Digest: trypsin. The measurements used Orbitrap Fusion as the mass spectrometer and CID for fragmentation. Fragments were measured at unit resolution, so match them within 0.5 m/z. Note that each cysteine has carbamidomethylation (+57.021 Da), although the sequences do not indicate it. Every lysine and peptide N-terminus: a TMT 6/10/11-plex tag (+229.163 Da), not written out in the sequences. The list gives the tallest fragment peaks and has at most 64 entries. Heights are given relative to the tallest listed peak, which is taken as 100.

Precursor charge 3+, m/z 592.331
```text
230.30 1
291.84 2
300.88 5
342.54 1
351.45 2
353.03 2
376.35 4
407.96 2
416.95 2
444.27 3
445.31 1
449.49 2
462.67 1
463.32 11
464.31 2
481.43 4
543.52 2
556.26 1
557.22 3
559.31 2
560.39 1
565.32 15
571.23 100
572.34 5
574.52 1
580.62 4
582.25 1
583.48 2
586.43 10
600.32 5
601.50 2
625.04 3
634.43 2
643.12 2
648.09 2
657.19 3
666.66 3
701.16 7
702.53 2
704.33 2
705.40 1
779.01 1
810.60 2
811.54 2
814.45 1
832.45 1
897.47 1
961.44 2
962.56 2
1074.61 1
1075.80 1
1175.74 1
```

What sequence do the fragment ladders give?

Precursor (3+) at m/z 592.331: neutral mass 1773.971 Da.

y ions read from the C-terminal end; the starting point is water plus a proton (19.018):
y1 376.35: +357.33 = K(+229.16)
y2 463.32: +86.97 = S
y3 600.32: +137.00 = H
Last y ion to MH+: 1174.66 = a stretch of undetermined residues

b ions in order from the N-terminus, measured from a proton (1.007):
b2 444.27: +443.26 = a gap that fits D + V, or L/I + T, after taking off the terminal +229.16 (order open)
b3 557.22: +112.95 = L/I
b4 704.33: +147.11 = tentatively F, or M(+15.99)
b5 832.45: +128.12 = Q
b6 961.44: +128.99 = E

Joining the ladders at b 961.44 and y 600.32: 214.23 = a gap that fits D + V, or L/I + T (order open)

Partial sequence: [443.26 Da]L[147.11 Da]QE[214.23 Da]HSK. Leu and Ile weigh the same, so both are written L.

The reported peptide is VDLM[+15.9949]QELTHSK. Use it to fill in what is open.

443.26: [+229.1629]-VD, 443.258 by calculation
147.11: M[+15.9949], 147.035 by calculation
214.23: LT, 214.132 by calculation
Whole peptide: calculated 1773.970 Da, measured 1773.971.

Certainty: almost certain
Fragment ions: 376.35 [y1], 463.32 [y2], 600.32 [y3], 300.88 [y3++], 666.66 [y9++], 444.27 [b2], 557.22 [b3], 704.33 [b4], 832.45 [b5], 961.44 [b6], 481.43 [b6++], 586.43 [parent-H2O+++], 445.31 [b2 iso1], 464.31 [y2 iso1], 601.50 [y3 iso1], 705.40 [b4 iso1]